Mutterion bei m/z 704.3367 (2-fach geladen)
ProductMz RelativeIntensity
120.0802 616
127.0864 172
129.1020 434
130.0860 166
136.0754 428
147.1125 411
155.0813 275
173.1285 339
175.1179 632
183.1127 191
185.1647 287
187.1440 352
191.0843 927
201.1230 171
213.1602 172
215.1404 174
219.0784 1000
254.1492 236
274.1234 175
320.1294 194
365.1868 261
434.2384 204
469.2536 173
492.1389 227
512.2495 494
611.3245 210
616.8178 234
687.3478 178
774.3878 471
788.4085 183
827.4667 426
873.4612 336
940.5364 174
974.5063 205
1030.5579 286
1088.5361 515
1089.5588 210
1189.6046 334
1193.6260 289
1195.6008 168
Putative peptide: M[+15.9949]ATNTVYVFSMK (confidence 99%)
Calculated mass: 1406.6574 Da; Species: Caenorhabditis elegans; Precursor neutral mass: 1406.659 Da; Residues whose order the peaks leave open: M1-A2, S10-M11
Peak labels: 219.0784 -> b2, 191.0843 -> a2, 120.0802 -> immonium F, 1088.5361 -> y9, 512.2495 -> y4, 774.3878 -> y6, 129.1020 -> y1-H2O, 136.0754 -> immonium Y, 147.1125 -> y1, 173.1285 -> internal TV-CO, 873.4612 -> y7, 1189.6046 -> y10, 155.0813 -> b2-CH4SO, 365.1868 -> y3, 611.3245 -> y5, 974.5063 -> y8, 320.1294 -> b3, 183.1127 -> internal TV-H2O, 201.1230 -> internal TV, 130.0860 -> y1-NH3

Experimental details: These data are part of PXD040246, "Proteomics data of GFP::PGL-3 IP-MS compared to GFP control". The analysed material came from Caenorhabditis elegans. Recorded for this sample: material: embryos; treatment: heat stress (26 °C); extract: GFP-Trap immunoprecipitation. Protease used: trypsin. Note that the data were acquired on Orbitrap Exploris 480 with HCD fragmentation.